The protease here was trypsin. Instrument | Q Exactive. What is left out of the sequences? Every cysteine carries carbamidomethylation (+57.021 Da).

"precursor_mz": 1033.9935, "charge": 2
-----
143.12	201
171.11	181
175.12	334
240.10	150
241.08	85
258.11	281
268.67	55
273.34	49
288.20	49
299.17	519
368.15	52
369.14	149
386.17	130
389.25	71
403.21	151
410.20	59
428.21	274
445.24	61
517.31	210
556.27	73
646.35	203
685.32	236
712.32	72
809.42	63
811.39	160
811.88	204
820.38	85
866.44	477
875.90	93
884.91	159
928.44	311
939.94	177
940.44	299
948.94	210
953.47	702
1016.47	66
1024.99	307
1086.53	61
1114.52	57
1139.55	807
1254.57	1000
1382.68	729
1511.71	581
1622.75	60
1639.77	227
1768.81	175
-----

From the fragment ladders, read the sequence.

The neutral mass calculated from the precursor m/z 1033.9935 and charge 2+ is 2065.972 Da.

y series | from C-terminus | start H2O + H+ (19.018):
y1 175.12: +156.10 = R
y2 288.20: +113.08 = L/I
y3 389.25: +101.05 = T
y4 517.31: +128.06 = Q
y5 646.35: +129.04 = E
y6 809.42: +163.07 = Y
y7 866.44: +57.02 = G
y8 953.47: +87.03 = S
y9 1139.55: +186.08 = W
y10 1254.57: +115.02 = D
y11 1382.68: +128.11 = K
y12 1511.71: +129.03 = E
y13 1639.77: +128.06 = Q
y14 1768.81: +129.04 = E
Interval from the last y ion to the full peptide (MH+): 298.17 = an unread stretch

Take a proton (1.007) as the start and read the b series from the N-terminus:
b2 171.11: +170.10 = possibly A + V, or G + L/I (order not shown)
b3 299.17: +128.06 = Q
b4 428.21: +129.04 = E
b5 556.27: +128.06 = Q
b6 685.32: +129.05 = E
b8 928.44: +243.12 = possibly D + K, or G + W, or R + S (order not shown)
b9 1114.52: +186.08 = W

That gives {170.10}QEQEKDWSGYEQTLR; these steps do not settle the rest. I and L are not distinguished.

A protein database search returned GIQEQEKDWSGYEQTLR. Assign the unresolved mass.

170.10 = GI (calculated 170.106)
Calculated mass 2065.970 Da; observed 2065.972 Da.

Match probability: 99%
Fragment annotation: 143.12 [a2] | 171.11 [b2] | 175.12 [y1] | 240.10 [internal QE-H2O] | 258.11 [internal QE] | 288.20 [y2] | 299.17 [b3] | 368.15 [internal QEQ-H2O] | 386.17 [internal QEQ] | 389.25 [y3] | 410.20 [b4-H2O] | 428.21 [b4] | 517.31 [y4] | 556.27 [b5] | 646.35 [y5] | 685.32 [b6] | 809.42 [y6] | 811.39 [y13-H2O(2+)] | 811.88 [y13-NH3(2+)] | 820.38 [y13(2+)] | 866.44 [y7] | 875.90 [y14-H2O(2+)] | 884.91 [y14(2+)] | 928.44 [b8] | 939.94 [y15-H2O(2+)] | 940.44 [y15-NH3(2+)] | 948.94 [y15(2+)] | 953.47 [y8] | 1024.99 [parent-H2O(2+)] | 1086.53 [a9] | 1114.52 [b9] | 1139.55 [y9] | 1254.57 [y10] | 1382.68 [y11] | 1511.71 [y12] | 1622.75 [y13-NH3] | 1639.77 [y13] | 1768.81 [y14]